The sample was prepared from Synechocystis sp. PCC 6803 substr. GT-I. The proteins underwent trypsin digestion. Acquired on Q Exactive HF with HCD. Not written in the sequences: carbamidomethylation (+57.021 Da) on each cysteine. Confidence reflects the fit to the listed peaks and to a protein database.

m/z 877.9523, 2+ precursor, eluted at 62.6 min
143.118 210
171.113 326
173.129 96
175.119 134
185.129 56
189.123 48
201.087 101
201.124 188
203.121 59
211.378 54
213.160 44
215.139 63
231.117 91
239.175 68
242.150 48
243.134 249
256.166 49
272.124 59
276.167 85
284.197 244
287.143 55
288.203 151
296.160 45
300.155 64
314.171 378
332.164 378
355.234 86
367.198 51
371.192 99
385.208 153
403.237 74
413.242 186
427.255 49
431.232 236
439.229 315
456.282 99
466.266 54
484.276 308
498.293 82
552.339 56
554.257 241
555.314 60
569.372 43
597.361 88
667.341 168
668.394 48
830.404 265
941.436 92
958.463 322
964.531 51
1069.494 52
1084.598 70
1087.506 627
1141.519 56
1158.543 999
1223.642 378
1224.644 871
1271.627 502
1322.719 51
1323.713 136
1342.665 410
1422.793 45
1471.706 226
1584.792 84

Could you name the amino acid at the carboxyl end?
Residue: arginine (R).

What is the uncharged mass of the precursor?
Subtract 1.00728 from the m/z and multiply the result by 2: 1753.890 Da.

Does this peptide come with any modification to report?
Modifications to report: none.

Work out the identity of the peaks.
175.12	y1 +R
276.17	y2 +T
439.23	y3 +Y
554.26	y4 +D
667.34	y5 +L
830.40	y6 +Y
958.46	y7 +Q
1087.51	y8 +E
1158.54	y9 +A
1271.63	y10 +L
1342.67	y11 +A
1471.71	y12 +E
1584.79	y13 +L
171.11	b2 +AV
284.20	b3 +L
413.24	b4 +E
484.28	b5 +A
597.36	b6 +L
668.39	b7 +A
941.44	y7-NH3
1069.49	y8-H2O
1141.52	y9-NH3
466.27	b5-H2O
143.12	a2
456.28	a5
185.13	internal AL
201.09	internal EA
213.16	internal VL
215.14	internal LE-CO
243.13	internal LE
256.17	internal ALA
296.16	internal LEA-H2O
314.17	internal LEA
385.21	internal EALA
427.26	internal LEAL

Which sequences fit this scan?
1) AVLEALAEQYLDYTR (0.99)